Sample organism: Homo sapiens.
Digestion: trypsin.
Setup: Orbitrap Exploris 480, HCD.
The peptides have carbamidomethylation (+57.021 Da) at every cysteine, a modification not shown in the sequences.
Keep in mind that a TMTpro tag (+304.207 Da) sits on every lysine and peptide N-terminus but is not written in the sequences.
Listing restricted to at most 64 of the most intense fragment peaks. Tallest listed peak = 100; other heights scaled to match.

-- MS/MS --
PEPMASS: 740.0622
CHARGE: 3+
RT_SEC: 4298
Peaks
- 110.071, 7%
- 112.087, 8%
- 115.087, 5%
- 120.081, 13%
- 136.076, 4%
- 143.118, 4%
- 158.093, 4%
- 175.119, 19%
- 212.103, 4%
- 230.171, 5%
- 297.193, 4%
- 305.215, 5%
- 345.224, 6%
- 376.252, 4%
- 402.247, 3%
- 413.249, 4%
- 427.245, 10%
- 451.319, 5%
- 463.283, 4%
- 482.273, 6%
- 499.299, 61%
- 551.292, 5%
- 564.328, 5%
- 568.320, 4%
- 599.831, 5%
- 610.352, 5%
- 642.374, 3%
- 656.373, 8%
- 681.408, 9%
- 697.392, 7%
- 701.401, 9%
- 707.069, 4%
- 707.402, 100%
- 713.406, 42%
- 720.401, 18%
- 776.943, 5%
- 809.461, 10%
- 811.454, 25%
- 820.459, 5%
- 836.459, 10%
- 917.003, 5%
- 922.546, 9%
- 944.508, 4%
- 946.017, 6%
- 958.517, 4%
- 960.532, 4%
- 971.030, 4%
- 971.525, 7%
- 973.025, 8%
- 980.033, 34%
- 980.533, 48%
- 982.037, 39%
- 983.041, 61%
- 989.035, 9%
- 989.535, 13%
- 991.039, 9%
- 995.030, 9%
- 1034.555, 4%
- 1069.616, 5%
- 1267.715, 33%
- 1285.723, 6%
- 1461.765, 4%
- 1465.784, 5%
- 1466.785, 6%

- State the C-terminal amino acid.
  Arginine (R).

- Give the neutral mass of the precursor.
  By the relation M = (m/z − 1.00728) × 3, M is 2217.165 Da.

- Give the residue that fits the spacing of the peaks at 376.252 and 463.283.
  The distance between the peaks is 87.031, which fits the residue mass of serine (S), 87.032.

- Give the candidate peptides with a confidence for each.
  1. ASFSRPTFLQLS(ph)PGGLR, very strong

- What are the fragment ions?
  imm R-NH3: 112.087
imm F: 120.081
y1-NH3: 158.093
y1: 175.119
PGG internal: 212.103
cleaved tag: 305.215
y3: 345.224
b1: 376.252
y4: 402.247
b5(2+): 427.245
b2: 463.283
y5-NH3: 482.273
y5: 499.299
y6-H3PO4: 568.320
b8(2+): 599.831
b3: 610.352
b9(2+): 656.373
y7-H3PO4: 681.408
precursor-H3PO4(3+): 707.402
b10(2+): 720.401
b11(2+): 776.943
y8-H3PO4: 809.461
b12-H3PO4(2+): 811.454
b5-NH3: 836.459
b15-H3PO4(2+): 917.003
y9-H3PO4: 922.546
b7-NH3: 1034.555
y10-H3PO4: 1069.616
y12-H3PO4: 1267.715

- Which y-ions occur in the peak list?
  y1, y3, y4 and y5.

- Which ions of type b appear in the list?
  b1, b2, b3, b5, b8, b9, b10 and b11.

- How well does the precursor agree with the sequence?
  Since the calculated m/z is 740.0617, the error works out to +0.7 ppm.